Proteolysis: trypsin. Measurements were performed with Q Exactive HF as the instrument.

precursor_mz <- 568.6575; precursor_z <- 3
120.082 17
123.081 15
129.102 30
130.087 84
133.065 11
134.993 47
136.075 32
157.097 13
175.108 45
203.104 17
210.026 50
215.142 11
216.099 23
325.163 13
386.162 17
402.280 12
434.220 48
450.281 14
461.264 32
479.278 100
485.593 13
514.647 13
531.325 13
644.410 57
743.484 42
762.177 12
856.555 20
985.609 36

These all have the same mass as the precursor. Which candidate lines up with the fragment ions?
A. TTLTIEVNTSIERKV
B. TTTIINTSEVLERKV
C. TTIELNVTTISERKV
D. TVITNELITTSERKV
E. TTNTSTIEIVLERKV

Best fit: E
The b and y ions that match come to 4 for A, 5 for B, 3 for C, 2 for D and 7 for E.

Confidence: 99%
Ion assignments: 402.280 = y3, 531.325 = y4, 644.410 = y5, 743.484 = y6, 856.555 = y7, 985.609 = y8, 203.104 = b2, 175.108 = a2